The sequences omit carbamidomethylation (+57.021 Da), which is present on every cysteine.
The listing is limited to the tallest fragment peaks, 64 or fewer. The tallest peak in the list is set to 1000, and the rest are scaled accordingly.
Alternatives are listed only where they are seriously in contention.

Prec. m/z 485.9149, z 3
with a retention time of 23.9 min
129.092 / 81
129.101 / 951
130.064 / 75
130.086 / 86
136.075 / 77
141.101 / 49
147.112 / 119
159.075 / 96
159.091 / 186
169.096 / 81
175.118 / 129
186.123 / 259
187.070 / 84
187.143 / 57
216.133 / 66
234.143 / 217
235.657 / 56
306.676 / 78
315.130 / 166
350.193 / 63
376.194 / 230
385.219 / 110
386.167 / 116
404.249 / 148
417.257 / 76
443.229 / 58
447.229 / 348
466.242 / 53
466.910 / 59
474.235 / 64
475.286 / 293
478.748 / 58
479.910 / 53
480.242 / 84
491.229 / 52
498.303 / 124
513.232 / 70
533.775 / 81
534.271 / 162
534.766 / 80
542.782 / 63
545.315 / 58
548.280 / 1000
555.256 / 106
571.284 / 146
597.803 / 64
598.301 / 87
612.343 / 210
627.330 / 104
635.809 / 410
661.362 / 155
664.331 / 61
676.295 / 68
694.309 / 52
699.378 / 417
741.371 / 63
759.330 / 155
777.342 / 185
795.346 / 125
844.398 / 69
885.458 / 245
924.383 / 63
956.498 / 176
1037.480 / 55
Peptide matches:
* GKGEQAWSHAGISK (99%)
Mods: none
Elemental formula: C63H98N20O20
Calculated monoisotopic mass: 1454.7266 Da
Matched intensity: 59%
From protein: Titin (Ttn, A2ASS6)
Location: 29292-29305
Observed mass: 1454.723 Da
Residues whose order the peaks leave open: G3-E4
Marked peaks: 129.101 is y1-H2O, 130.086 is y1-NH3, 147.112 is y1, 159.075 is internal GE-CO, 159.091 is imm W, 169.096 is b2-NH3, 186.123 is b2, 187.070 is internal GE, 216.133 is y2-H2O, 234.143 is y2, 306.676 is y6++, 315.130 is internal GEQ, 350.193 is y7++, 386.167 is internal GEQA, 404.249 is y4, 443.229 is y8++, 466.910 is y13+++, 475.286 is y5, 478.748 is y9++, 479.910 is precursor-H2O+++, 480.242 is precursor-NH3+++, 491.229 is b9++, 533.775 is y10-H2O++, 534.271 is y10-NH3++, 542.782 is y10++, 555.256 is b11++, 571.284 is b6, 598.301 is y11-H2O++, 612.343 is y6, 635.809 is y12++, 699.378 is y7, 844.398 is b8, 885.458 is y8, 956.498 is y9
Further peaks fit a co-eluting peptide: EDKGTYTITASNR (3+, m/z 485.91): 175.118 is y1, 376.194 is y3, 447.229 is y4, 548.280 is y5, 661.362 is y6, 795.346 is b7

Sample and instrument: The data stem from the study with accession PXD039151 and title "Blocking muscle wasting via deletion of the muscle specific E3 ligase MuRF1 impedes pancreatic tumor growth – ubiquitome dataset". The sample originates from Mus musculus. Digestion of the proteins employed trypsin. Run on Orbitrap Fusion Lumos, fragmented with HCD.